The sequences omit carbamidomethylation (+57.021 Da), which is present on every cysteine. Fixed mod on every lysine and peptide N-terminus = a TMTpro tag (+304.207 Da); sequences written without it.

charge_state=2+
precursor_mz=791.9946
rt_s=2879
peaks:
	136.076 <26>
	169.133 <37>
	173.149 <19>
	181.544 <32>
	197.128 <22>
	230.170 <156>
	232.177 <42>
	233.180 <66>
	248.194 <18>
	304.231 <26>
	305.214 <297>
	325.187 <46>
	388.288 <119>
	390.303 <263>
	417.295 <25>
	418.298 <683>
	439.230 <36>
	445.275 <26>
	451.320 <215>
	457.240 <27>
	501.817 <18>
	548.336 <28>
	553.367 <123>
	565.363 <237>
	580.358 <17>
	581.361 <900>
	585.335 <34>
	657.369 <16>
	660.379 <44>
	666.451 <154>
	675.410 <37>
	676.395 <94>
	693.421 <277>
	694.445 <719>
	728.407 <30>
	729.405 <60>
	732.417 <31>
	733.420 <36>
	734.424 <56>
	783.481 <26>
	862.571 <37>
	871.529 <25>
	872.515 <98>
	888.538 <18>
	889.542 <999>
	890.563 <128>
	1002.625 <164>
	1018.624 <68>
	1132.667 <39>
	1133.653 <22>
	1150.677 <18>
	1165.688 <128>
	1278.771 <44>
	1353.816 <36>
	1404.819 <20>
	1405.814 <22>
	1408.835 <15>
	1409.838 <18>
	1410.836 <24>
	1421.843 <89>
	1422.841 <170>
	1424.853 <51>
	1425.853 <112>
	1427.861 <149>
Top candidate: LYLPVQNK
Reliability: 0.99
Other contenders: -
Modified residues: only the fixed ones
Formula: C62[13C]14H125N13[15N]4O18
Mass error: +0.4 ppm
Intensity explained: 78%
Backbone bonds with an ion: 6 of 7
Protein match: Cilia- and flagella-associated protein 20 (Cfap20, Q8BTU1)
Organism: Mus musculus
Measured neutral mass: 1581.975 Da
Order not shown by the fragments: P4-V5
Fragment assignments:
136.076 immonium Y
169.133 int PV-CO
197.128 int PV
305.214 intact tag
325.187 int PVQ
390.303 a1
418.298 b1
439.230 int PVQN
445.275 y5(2+)
451.320 y1
501.817 y6(2+)
548.336 y2-NH3
553.367 a2
565.363 y2
581.361 b2
666.451 a3
675.410 y3-H2O
676.395 y3-NH3
693.421 y3
694.445 b3
783.481 prec-NH3(2+)
862.571 a5
872.515 y5-NH3
889.542 y5
890.563 b5
1002.625 y6
1018.624 b6
1132.667 b7
1165.688 y7

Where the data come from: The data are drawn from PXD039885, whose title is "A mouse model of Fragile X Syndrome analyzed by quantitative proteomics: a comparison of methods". organism=Mus musculus. Experimental condition: material: cerebellum; tmt mix: wild type and Fmr1 knockout. The digest was prepared with trypsin. Measured on Orbitrap Eclipse (HCD).